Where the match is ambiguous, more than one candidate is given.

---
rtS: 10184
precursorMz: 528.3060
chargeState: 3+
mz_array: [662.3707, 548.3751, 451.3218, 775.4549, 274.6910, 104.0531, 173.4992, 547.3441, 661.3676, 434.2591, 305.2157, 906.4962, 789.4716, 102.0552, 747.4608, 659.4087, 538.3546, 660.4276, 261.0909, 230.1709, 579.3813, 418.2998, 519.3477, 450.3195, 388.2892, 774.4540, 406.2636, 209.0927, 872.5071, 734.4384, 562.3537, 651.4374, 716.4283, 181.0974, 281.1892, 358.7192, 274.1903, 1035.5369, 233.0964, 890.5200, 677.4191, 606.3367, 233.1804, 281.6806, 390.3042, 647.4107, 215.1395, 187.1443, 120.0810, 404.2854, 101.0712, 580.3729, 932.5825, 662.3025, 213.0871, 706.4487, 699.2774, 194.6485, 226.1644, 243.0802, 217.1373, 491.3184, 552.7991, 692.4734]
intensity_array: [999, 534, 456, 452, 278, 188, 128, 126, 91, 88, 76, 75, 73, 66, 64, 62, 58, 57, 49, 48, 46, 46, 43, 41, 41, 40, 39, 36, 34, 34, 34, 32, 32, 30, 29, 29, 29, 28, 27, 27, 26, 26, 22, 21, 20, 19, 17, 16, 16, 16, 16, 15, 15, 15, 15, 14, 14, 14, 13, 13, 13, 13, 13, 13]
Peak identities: 102.0552 imm(E); 104.0531 imm(M); 226.1644 y1(2+); 233.0964 int. ME-CO; 243.0802 int. ME-H2O; 261.0909 int. ME; 274.6910 y2(2+); 305.2157 intact tag; 406.2636 a1; 434.2591 b1; 451.3218 y1; 519.3477 a2; 547.3441 b2; 548.3751 y2; 659.4087 y3-H2O; 662.3707 b3; 677.4191 y3; 747.4608 a4; 775.4549 b4; 906.4962 b5; 1035.5369 b6
Peptide matches:
#1 [TMTpro]-ELDIMEPK[TMTpro], probability 99%
Formula: C58[13C]14H121N11[15N]4O21S | Monoisotopic mass: 1581.8933 Da | Mass error: +1.8 ppm | Explained intensity: 73% | Organism: Mus musculus | Precursor neutral mass: 1581.896 Da | Residues the ladder does not order: none

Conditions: Species of origin: Mus musculus. Proteins were digested with trypsin. Acquisition: HCD on Orbitrap Fusion.